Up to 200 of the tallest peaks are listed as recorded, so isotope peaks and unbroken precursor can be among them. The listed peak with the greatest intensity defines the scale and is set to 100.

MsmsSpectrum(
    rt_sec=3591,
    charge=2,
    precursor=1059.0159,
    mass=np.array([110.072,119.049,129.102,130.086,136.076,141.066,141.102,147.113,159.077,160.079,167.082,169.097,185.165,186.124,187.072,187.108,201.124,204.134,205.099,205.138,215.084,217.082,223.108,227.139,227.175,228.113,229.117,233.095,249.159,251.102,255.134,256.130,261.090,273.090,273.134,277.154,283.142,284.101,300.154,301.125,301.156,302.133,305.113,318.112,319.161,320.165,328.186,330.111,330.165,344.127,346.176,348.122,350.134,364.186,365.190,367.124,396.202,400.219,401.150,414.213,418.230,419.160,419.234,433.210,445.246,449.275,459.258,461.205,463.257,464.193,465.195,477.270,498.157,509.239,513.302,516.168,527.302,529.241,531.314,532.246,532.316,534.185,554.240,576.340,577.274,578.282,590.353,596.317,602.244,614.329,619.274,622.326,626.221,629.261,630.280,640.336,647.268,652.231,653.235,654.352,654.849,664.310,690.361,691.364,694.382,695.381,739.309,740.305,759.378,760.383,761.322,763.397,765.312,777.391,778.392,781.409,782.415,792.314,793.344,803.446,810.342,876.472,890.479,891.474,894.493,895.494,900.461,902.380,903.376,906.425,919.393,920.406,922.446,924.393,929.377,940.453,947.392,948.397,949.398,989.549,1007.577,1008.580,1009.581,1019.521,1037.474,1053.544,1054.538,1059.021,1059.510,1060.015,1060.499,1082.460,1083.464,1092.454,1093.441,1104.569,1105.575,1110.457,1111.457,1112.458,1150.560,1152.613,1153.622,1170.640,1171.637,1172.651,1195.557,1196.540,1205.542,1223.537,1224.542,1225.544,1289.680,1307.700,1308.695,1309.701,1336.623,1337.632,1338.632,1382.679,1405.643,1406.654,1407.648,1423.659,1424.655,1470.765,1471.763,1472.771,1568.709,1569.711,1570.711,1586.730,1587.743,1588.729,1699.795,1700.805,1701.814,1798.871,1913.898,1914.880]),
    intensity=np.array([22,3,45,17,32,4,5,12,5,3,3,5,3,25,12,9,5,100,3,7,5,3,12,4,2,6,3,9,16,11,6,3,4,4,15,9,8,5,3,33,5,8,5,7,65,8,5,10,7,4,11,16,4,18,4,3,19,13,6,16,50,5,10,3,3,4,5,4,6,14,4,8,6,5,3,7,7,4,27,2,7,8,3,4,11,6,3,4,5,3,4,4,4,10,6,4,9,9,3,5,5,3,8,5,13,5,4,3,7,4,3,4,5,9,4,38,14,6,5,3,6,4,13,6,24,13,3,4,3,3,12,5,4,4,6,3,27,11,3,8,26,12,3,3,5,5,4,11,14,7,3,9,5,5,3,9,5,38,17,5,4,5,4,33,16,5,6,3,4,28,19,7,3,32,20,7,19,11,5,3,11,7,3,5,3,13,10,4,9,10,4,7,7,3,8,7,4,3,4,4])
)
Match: GEMTDLYHYIISYIVDGK, probability 99%
Modifications: none
Calculated mass: 2116.0187 Da
Precursor mass error: -0.7 ppm
Bond coverage: 16 of 17
Protein match: Pregnancy-specific beta-1-glycoprotein 9 (PSG9, Q00887)
Annotated peaks:
110.072 Imm-H
129.102 y1-H2O
130.086 y1-NH3
136.076 Imm-Y
147.113 y1
159.077 a2
186.124 y2-H2O
187.072 b2
187.108 y2-NH3
201.124 int. IS
204.134 y2
205.099 int. MT-CO
205.138 y2 iso1
215.084 int. MT-H2O
217.082 int. TD
223.108 int. SY-CO
227.175 int. II
229.117 int. DL
233.095 int. MT
249.159 int. LY-CO
251.102 int. SY
261.090 int. EM
277.154 int. LY
302.133 y3-NH3
318.112 b3
319.161 y3
320.165 y3 iso1
328.186 int. IVD
330.111 int. MTD-H2O
330.165 int. TDL
346.176 int. ISY-H2O
348.122 int. MTD
364.186 int. ISY
365.190 int. ISY iso1
400.219 y4-H2O
401.150 b4-H2O
414.213 int. LYH
418.230 y4
419.160 b4
419.234 y4 iso1
461.205 int. MTDL
463.257 int. SYIV
464.193 int. YHY
465.195 int. YHY iso1
477.270 int. YIIS
513.302 y5-H2O
529.241 int. DLYH
531.314 y5
532.316 y5 iso1
534.185 b5
577.274 int. LYHY
578.282 int. LYHY iso1
619.274 a6
629.261 b6-H2O
647.268 b6
654.352 y11++
654.849 y11++ iso1
694.382 y6
695.381 y6 iso1
763.397 y7-H2O
781.409 y7
782.415 y7 iso1
894.493 y8
895.494 y8 iso1
900.461 y15++
919.393 a8
929.377 b8-H2O
947.392 b8
948.397 b8 iso1
949.398 b8 iso2
1007.577 y9
1008.580 y9 iso1
1009.581 y9 iso2
1059.021 prec++
1082.460 a9
1083.464 a9 iso1
1092.454 b9-H2O
1110.457 b9
1111.457 b9 iso1
1112.458 b9 iso2
1170.640 y10
1171.637 y10 iso1
1172.651 y10 iso2
1223.537 b10
1224.542 b10 iso1
1225.544 b10 iso2
1289.680 y11-H2O
1307.700 y11
1308.695 y11 iso1
1309.701 y11 iso2
1336.623 b11
1337.632 b11 iso1
1338.632 b11 iso2
1405.643 b12-H2O
1406.654 b12-H2O iso1
1407.648 b12-H2O iso2
1423.659 b12
1424.655 b12 iso1
1470.765 y12
1471.763 y12 iso1
1472.771 y12 iso2
1568.709 b13-H2O
1569.711 b13-H2O iso1
1570.711 b13-H2O iso2
1586.730 b13
1587.743 b13 iso1
1699.795 b14
1700.805 b14 iso1
1701.814 b14 iso2
1798.871 b15
1913.898 b16

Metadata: The analysed material came from Homo sapiens. The digesting enzyme was trypsin. Fragmented by HCD.